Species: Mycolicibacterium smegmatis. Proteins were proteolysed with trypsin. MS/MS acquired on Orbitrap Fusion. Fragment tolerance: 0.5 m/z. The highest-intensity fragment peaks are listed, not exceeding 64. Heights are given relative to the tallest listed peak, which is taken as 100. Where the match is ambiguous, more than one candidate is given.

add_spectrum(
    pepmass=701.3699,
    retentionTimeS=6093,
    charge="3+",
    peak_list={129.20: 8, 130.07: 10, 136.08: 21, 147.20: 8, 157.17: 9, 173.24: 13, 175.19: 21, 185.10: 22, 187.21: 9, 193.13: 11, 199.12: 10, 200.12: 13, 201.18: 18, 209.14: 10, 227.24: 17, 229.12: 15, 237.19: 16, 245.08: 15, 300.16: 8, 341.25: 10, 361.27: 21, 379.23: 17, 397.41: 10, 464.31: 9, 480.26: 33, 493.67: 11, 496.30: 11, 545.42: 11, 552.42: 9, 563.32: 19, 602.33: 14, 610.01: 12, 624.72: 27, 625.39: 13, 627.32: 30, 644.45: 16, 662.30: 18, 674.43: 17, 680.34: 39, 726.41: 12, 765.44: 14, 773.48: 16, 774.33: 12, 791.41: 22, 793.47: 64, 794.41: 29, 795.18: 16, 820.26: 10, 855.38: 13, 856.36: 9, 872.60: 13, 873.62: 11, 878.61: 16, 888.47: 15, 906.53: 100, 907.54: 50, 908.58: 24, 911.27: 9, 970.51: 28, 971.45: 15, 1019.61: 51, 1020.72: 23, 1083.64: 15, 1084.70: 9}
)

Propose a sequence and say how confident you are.
ITAEHGALLILDEVM(ox)TGFR - confident

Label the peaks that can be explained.
175.19: y1
379.23: y3
480.26: y4
627.32: y5
726.41: y6
855.38: y7
970.51: y8
1083.64: y9
552.42: b5
680.34: b7
793.47: b8
397.41: b8^2
906.53: b9
1019.61: b10
157.17: y1-18
361.27: y3-18
662.30: b7-18
888.47: b9-18
187.21: a2
765.44: a8
794.41: b8 13C
856.36: y7 13C
907.54: b9 13C
971.45: y8 13C
1020.72: b10 13C
1084.70: y9 13C

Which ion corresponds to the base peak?
The signal at m/z 906.53 corresponds to b9, namely the first 9 residues (ITAEHGALL), charge 1+.

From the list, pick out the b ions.
b5, b7, b8, b9 and b10.